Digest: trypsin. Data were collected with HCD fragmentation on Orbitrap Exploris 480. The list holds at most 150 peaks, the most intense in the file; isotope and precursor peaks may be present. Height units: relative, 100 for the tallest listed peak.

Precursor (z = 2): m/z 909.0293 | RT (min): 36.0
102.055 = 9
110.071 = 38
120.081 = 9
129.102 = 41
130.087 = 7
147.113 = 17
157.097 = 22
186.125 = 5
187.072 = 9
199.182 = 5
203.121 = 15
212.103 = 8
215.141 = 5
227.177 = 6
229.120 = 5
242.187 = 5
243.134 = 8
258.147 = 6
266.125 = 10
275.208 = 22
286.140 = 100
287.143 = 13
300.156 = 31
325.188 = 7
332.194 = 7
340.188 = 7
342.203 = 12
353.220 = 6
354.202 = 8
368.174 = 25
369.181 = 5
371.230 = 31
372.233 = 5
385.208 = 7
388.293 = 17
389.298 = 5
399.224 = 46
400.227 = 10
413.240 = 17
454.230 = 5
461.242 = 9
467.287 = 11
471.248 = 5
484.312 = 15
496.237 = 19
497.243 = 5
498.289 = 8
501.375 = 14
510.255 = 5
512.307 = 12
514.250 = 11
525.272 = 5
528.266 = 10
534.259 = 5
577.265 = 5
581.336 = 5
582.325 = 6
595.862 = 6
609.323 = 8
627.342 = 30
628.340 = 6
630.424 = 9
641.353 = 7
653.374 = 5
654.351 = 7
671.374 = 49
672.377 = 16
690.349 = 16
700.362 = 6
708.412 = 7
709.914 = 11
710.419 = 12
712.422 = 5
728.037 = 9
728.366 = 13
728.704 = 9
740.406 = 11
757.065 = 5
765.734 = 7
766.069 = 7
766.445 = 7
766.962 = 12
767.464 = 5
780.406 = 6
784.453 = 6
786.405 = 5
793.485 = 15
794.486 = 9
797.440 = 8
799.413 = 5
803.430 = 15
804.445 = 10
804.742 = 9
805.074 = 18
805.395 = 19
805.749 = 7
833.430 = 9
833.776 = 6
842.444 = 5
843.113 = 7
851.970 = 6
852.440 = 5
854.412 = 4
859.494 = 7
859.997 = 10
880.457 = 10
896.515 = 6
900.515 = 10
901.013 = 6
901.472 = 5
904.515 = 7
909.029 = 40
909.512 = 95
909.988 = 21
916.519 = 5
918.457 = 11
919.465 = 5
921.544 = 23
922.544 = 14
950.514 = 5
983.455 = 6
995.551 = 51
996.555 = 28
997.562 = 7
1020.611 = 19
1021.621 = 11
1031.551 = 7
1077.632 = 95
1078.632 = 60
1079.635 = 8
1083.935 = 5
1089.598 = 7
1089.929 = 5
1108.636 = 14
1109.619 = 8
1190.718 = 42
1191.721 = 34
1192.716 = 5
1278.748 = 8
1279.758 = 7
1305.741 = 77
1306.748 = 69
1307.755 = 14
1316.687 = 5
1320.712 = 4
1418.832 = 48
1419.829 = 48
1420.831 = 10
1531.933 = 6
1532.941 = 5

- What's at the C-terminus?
  It is lysine (K).

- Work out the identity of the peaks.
  - y1, 147.113
- y2, 275.208
- y3, 388.293
- y4, 501.375
- y5, 630.424
- y6, 793.485
- y7, 921.544
- y8, 1020.611
- y9, 1077.632
- y10, 1190.718
- y10^2+, 595.862
- y11, 1305.741
- y11^2+, 653.374
- y12, 1418.832
- y12^2+, 709.914
- y13, 1531.933
- y15^2+, 859.494
- b2, 157.097
- b3, 286.140
- b4, 399.224
- b5, 512.307
- b6, 627.342
- b8, 797.440
- b9, 896.515
- b12, 1316.687
- y1-NH3, 130.087
- y7-NH3, 904.515
- b6-H2O, 609.323
- a2, 129.102
- a3, 258.147
- a4, 371.230
- a5, 484.312
- precursor-NH3^2+, 900.515
- precursor^2+, 909.029
- GE internal, 187.072
- IL-CO internal, 199.182
- EI-CO internal, 215.141
- IL internal, 227.177
- LD internal, 229.120
- IK internal, 242.187
- EI internal, 243.134
- GEI internal, 300.156
- ILD internal, 342.203
- DLGV internal, 385.208
- GEIL internal, 413.240
- EILD internal, 471.248
- QYEI internal, 534.259
- Imm-E, 102.055
- b3 13C, 287.143
- a4 13C, 372.233
- y3 13C, 389.298
- b4 13C, 400.227
- b6 13C, 628.340
- y12^2+ 13C, 710.419
- y6 13C, 794.486
- y15^2+ 13C, 859.997
- precursor-NH3^2+ 13C, 901.013
- y7 13C, 922.544
- y8 13C, 1021.621
- y9 13C, 1078.632
- y9 13C2, 1079.635
- y10 13C, 1191.721
- y10 13C2, 1192.716
- y11 13C, 1306.748
- y11 13C2, 1307.755
- y12 13C, 1419.829
- y12 13C2, 1420.831
- y13 13C, 1532.941

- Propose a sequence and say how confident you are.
  VGEILDLGVQYEIIKK, 99%
Probably co-isolated: MVHQMINEFGKDKYIVNLGHGILPNIPLENAK (4+, m/z 908.98): y3 332.194, b3 368.174, b4 496.237, y6 671.374, y7 784.453, y9 995.551, y10 1108.636, y12 1278.748